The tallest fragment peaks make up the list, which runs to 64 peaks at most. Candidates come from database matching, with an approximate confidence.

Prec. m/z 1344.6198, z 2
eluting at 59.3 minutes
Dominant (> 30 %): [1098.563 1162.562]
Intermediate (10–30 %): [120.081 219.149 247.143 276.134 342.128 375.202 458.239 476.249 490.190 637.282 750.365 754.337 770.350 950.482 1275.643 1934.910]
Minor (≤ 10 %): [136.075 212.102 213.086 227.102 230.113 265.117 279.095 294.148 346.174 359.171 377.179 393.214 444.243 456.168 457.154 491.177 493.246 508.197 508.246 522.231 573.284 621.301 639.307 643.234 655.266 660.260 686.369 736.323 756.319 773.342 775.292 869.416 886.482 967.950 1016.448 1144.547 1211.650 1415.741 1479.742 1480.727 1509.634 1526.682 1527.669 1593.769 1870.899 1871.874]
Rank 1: VFQTYDPEDNGFIPDSLLEDVM[Oxidation]K
Estimated confidence: 99%
Modifications: oxidation on M22
Chemical formula: C120H178N26O42S
Error: -2.3 ppm
Bonds covered: 15 of 22
Order not shown by the fragments: V1-F2, P7-D9, G11-F12, P14-D15, S16-L17, M22-K23
Peak annotations:
ion	m/z
imm(F)	120.081
imm(Y)	136.075
internal-QT-H2O	212.102
internal-DP	213.086
a2	219.149
internal-PE	227.102
internal-QT	230.113
b2	247.143
internal-TY	265.117
internal-FQ	276.134
internal-YD	279.095
y2	294.148
internal-DPE	342.128
internal-FQT-H2O	359.171
b3	375.202
internal-FQT	377.179
y3	393.214
y4-CH4SO	444.243
internal-PEDN	456.168
internal-DPED	457.154
b4-H2O	458.239
b4	476.249
internal-EDVM[Oxidation]	491.177
y4	508.246
y5-CH4SO	573.284
b5-H2O	621.301
y5	637.282
b5	639.307
internal-PEDNGF	660.260
y6-CH4SO	686.369
b6-H2O	736.323
y6	750.365
b6	754.337
y8-CH4SO	886.482
y8	950.482
y17^2+	967.950
y18-H2O^2+	1016.448
y10-CH4SO	1098.563
y10-H2O	1144.547
y10	1162.562
y11-CH4SO	1211.650
y11	1275.643
y13-CH4SO	1415.741
y13	1479.742
b13-NH3	1509.634
b13	1526.682
y14	1593.769
y17-CH4SO	1870.899
y17	1934.910

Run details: The biological source of the sample is Homo sapiens. Cleavage enzyme: trypsin. The experiment used HCD for fragmentation.